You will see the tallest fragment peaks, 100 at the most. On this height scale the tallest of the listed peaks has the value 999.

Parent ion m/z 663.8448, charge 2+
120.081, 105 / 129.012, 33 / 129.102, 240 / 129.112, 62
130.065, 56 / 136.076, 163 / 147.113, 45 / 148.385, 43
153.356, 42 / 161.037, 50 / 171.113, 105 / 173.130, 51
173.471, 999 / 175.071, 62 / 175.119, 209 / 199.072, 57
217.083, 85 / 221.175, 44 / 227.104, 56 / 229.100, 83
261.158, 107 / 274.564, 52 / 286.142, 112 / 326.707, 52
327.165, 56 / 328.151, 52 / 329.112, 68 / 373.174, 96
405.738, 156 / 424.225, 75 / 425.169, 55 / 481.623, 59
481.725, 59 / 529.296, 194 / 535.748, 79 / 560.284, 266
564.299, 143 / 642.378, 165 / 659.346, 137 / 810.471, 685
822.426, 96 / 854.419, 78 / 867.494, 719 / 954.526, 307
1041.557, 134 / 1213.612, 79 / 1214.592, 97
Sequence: LGDSSGPALK[Biotin]R (0.90)
Chemical formula: C56H95N17O18S; Mass error: -0.8 ppm; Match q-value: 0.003; Taxon: Homo sapiens; Order not shown by the fragments: P7-A8
What each peak is: 867.494 [y6], 810.471 [y5], 954.526 [y7], 175.119 [y1], 529.296 [y2], 642.378 [y3], 405.738 [y5²⁺], 1041.557 [y8], 286.142 [b3], 171.113 [b2], 373.174 [b4], 1213.612 [y10], 175.071 [int SS]

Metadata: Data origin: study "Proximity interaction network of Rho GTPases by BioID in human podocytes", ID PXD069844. This one is from Homo sapiens. Sample conditions: material: immortalized podocytes, streptavidin pulldown; treatment: BioID bait Rac1; genotype: wild type. Cleaved with trypsin. What were the spectra measured on? Orbitrap Fusion.